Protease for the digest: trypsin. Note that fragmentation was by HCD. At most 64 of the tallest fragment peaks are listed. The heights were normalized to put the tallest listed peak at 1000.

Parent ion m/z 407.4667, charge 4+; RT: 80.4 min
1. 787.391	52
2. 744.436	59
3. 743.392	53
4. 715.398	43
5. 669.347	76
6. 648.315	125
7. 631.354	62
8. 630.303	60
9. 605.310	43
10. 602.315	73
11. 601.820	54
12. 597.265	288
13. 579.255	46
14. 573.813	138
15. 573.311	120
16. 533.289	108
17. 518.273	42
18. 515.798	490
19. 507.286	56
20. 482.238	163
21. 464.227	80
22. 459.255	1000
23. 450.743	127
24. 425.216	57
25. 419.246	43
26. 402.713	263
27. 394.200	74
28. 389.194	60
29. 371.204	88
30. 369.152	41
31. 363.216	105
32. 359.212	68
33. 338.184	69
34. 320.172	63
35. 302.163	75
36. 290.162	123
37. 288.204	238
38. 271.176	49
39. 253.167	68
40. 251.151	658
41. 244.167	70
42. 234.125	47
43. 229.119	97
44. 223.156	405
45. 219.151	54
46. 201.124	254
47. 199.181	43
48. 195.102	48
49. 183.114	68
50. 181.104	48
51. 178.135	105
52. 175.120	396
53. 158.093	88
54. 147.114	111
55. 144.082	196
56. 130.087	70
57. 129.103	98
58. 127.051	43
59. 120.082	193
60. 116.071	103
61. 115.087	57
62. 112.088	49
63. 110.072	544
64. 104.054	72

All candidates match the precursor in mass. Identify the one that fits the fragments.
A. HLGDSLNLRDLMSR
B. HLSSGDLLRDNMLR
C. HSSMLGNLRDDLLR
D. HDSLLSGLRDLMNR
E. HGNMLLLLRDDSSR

B, HLSSGDLLRDNMLR.

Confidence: 99%
Fragment assignments: 104.054 is immonium M; 110.072 is immonium H; 112.088 is immonium R-NH3; 158.093 is y1-NH3; 175.120 is y1; 183.114 is internal LS-H2O; 201.124 is internal LS; 223.156 is a2; 229.119 is internal DL; 251.151 is b2; 271.176 is y2-NH3; 288.204 is y2; 320.172 is b3-H2O; 338.184 is b3; 394.200 is y6-NH3^2+; 402.713 is y6^2+; 419.246 is y3; 425.216 is b4; 450.743 is y7-NH3^2+; 459.255 is y7^2+; 464.227 is b5-H2O; 482.238 is b5; 507.286 is y8-NH3^2+; 515.798 is y8^2+; 533.289 is y4; 573.311 is y9^2+; 573.813 is y9^2+ isotope; 579.255 is b6-H2O; 597.265 is b6; 601.820 is y10^2+; 630.303 is y5-H2O; 648.315 is y5; 787.391 is y6-NH3